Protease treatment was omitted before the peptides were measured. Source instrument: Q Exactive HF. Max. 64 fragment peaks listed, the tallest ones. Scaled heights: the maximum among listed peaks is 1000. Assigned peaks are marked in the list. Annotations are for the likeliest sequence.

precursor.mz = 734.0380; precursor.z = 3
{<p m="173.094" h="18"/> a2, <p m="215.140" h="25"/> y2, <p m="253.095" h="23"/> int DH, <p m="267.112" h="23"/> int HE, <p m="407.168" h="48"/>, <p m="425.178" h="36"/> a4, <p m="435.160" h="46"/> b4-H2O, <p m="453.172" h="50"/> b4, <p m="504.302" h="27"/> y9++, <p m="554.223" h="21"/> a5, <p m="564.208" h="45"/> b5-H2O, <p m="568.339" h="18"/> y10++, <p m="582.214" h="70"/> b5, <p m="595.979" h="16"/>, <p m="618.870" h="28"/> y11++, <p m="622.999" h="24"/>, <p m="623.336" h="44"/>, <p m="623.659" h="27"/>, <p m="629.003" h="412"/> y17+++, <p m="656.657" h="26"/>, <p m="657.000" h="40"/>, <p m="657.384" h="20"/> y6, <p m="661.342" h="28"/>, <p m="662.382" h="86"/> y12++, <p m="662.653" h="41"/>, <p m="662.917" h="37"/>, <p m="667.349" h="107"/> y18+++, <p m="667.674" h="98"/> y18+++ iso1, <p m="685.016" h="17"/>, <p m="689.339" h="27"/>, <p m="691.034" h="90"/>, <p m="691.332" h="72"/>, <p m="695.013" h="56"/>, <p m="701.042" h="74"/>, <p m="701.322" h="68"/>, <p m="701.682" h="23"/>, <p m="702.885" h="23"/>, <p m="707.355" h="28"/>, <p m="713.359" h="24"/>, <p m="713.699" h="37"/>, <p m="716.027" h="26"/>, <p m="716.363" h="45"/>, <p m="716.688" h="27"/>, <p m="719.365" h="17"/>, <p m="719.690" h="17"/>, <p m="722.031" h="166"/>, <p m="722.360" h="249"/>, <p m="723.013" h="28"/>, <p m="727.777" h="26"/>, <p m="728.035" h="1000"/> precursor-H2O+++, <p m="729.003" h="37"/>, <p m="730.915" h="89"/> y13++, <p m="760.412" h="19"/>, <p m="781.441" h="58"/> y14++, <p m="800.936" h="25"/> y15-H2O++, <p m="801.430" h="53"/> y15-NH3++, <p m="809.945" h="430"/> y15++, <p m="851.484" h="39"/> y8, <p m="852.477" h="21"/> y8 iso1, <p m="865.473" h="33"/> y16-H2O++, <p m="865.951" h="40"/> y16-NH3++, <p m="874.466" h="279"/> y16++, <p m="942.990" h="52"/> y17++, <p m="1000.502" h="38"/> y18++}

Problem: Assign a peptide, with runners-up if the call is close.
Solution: EADHEGTHSTKRGHAKSRPV - 99%